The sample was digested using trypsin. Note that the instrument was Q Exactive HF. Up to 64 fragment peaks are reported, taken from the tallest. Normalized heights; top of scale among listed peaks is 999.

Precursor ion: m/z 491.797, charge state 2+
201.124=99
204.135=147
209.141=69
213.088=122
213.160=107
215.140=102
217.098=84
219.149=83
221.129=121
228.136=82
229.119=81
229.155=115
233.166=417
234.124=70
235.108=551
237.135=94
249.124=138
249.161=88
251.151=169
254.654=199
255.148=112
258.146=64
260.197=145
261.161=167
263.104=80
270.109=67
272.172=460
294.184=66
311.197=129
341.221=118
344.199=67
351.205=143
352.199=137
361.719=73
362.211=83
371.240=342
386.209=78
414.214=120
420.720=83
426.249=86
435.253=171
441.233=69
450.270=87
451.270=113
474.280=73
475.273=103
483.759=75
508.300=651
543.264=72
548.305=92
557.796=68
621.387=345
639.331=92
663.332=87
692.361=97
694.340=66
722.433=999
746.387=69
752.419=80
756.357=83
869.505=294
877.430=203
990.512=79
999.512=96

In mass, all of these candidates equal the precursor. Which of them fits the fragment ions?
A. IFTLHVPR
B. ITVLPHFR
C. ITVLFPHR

Result: A, IFTLHVPR. The counts of b and y ions that match are 12 for A, 3 for B and 3 for C.

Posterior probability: 99%
Annotated peaks:
209.141 → HV-CO internal
215.140 → TL internal
221.129 → FT-CO internal
233.166 → a2
237.135 → HV internal
249.124 → FT internal
251.151 → LH internal
254.654 → y4^2+
255.148 → y2-NH3
261.161 → b2
272.172 → y2
311.197 → y5^2+
344.199 → b3-H2O
352.199 → TLH internal
361.719 → y6^2+
362.211 → b3
371.240 → y3
426.249 → y7-H2O^2+
435.253 → y7^2+
451.270 → TLHV internal
508.300 → y4
621.387 → y5
722.433 → y6
869.505 → y7